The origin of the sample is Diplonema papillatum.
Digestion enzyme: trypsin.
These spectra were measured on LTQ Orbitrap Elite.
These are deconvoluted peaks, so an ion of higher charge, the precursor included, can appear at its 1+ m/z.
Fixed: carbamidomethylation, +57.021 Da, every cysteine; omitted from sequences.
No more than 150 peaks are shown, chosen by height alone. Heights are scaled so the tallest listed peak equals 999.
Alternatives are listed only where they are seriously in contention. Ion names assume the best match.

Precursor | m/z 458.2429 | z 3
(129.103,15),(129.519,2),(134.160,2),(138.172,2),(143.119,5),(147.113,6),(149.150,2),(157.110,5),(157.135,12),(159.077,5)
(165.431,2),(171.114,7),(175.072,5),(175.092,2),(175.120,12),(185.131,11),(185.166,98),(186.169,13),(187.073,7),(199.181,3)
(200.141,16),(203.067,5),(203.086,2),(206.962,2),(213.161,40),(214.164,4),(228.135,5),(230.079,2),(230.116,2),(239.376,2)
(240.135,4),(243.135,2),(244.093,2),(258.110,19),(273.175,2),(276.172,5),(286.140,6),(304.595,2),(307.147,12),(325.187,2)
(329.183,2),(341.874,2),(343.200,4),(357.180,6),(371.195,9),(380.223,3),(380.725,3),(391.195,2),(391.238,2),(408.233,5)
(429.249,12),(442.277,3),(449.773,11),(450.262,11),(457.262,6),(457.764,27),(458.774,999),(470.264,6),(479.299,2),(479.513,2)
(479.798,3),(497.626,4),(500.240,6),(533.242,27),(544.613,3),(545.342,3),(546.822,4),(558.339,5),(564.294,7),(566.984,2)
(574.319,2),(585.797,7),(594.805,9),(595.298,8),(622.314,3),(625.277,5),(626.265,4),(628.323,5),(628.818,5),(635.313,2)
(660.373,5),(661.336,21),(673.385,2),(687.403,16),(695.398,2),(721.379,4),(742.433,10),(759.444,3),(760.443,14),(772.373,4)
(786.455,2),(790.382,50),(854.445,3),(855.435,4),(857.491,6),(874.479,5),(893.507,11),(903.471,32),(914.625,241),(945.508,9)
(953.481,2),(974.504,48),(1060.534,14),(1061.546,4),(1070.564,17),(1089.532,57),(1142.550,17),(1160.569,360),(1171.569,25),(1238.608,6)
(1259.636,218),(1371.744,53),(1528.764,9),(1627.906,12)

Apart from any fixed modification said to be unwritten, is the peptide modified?
None.

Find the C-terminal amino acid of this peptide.
It is lysine (K).

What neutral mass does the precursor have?
Multiplying (m/z − 1.00728) by 3 gives a neutral mass of 1371.707 Da.

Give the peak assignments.
m/z 129.103: y1-H2O
m/z 143.119: internal-VA-CO
m/z 147.113: y1
m/z 157.135: internal-AI-CO
m/z 159.077: internal-AD-CO
m/z 171.114: internal-VA
m/z 185.131: internal-AI
m/z 185.166: a2
m/z 186.169: a2 M+1
m/z 187.073: internal-AD
m/z 213.161: b2
m/z 214.164: b2 M+1
m/z 243.135: internal-IE
m/z 258.110: internal-ADA
m/z 286.140: internal-VAD
m/z 307.147: y2
m/z 357.180: internal-VADA
m/z 371.195: internal-ADAI
m/z 470.264: b5
m/z 533.242: y4
m/z 661.336: y5
m/z 772.373: y6-H2O
m/z 790.382: y6
m/z 903.471: y7
m/z 974.504: y8
m/z 1089.532: y9
m/z 1142.550: y10-H2O
m/z 1160.569: y10
m/z 1259.636: y11

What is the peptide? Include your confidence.
IVADAIEKPECK (very strong)

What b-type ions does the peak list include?
b2 and b5.

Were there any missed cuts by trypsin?
It has none.

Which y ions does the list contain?
y1, y2, y4, y5, y6, y7, y8, y9, y10 and y11.